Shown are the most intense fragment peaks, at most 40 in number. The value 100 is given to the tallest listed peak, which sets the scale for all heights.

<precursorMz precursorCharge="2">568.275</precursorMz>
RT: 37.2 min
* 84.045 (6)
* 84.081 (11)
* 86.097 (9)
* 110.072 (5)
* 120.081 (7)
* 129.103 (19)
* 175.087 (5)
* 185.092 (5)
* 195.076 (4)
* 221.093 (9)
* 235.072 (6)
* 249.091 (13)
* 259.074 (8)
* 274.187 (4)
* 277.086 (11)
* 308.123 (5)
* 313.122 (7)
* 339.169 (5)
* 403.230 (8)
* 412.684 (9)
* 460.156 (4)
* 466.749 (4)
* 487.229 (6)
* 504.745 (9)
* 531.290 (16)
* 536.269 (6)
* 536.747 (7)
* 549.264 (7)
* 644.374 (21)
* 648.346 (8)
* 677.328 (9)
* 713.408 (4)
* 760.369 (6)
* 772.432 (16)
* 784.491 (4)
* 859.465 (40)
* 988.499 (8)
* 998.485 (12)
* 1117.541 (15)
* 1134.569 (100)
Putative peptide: M[+15.9949]ESQLQERV
Probability correct: 0.99
Chemical formula: C45H78N14O18S; Bonds covered: 7 of 8; Source protein: E3 ubiquitin-protein ligase BRE1A (RNF20, Q5VTR2); Position in protein: 170-178; Protein's organism: Homo sapiens; Precursor neutral mass: 1134.535 Da
Fragment assignments:
* 84.045 (6) = imm E-18
* 84.081 (11) = none
* 86.097 (9) = imm L/I
* 110.072 (5) = none
* 120.081 (7) = none
* 129.103 (19) = none
* 175.087 (5) = none
* 185.092 (5) = none
* 195.076 (4) = none
* 221.093 (9) = none
* 235.072 (6) = none
* 249.091 (13) = a2
* 259.074 (8) = b2-18
* 274.187 (4) = y2
* 277.086 (11) = b2
* 308.123 (5) = none
* 313.122 (7) = none
* 339.169 (5) = none
* 403.230 (8) = y3
* 412.684 (9) = none
* 460.156 (4) = none
* 466.749 (4) = none
* 487.229 (6) = none
* 504.745 (9) = none
* 531.290 (16) = y4
* 536.269 (6) = none
* 536.747 (7) = none
* 549.264 (7) = none
* 644.374 (21) = y5
* 648.346 (8) = none
* 677.328 (9) = none
* 713.408 (4) = none
* 760.369 (6) = none
* 772.432 (16) = y6
* 784.491 (4) = none
* 859.465 (40) = y7
* 988.499 (8) = y8
* 998.485 (12) = none
* 1117.541 (15) = none
* 1134.569 (100) = none

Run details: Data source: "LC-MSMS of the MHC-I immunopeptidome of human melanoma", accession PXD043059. The origin of the sample is Homo sapiens. Sample conditions: extract: MHC class I immunoprecipitated peptides. The workflow contained no protease digestion step. Data acquired on orbitrap.